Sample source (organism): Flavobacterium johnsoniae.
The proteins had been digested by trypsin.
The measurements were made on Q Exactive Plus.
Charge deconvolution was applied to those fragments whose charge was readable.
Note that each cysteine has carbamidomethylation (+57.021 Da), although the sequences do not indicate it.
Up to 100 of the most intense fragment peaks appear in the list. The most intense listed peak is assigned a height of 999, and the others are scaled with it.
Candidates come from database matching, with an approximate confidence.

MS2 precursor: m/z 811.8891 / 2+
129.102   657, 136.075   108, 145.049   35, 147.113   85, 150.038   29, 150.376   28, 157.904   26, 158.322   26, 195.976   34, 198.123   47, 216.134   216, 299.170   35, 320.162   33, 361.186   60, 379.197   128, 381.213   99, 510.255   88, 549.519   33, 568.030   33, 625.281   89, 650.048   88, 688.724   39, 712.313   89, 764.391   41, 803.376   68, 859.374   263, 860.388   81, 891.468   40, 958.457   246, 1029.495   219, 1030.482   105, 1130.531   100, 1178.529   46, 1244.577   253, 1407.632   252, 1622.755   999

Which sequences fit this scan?
SKYNTAVFSDEYAK (confidence 0.99)

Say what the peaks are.
147.113 -> y(1) | 381.213 -> y(3) | 510.255 -> y(4) | 625.281 -> y(5) | 712.313 -> y(6) | 859.374 -> y(7) | 958.457 -> y(8) | 1029.495 -> y(9) | 1130.531 -> y(10) | 1244.577 -> y(11) | 1407.632 -> y(12) | 216.134 -> b(2) | 379.197 -> b(3) | 764.391 -> b(7) | 129.102 -> y(1)-H2O | 198.123 -> b(2)-H2O | 361.186 -> b(3)-H2O | 803.376 -> prec-NH3^2 | 136.075 -> imm Y

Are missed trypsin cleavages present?
Number missed: 1, directly after K2.

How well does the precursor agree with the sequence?
+0.8 ppm, based on a calculated m/z of 811.8885.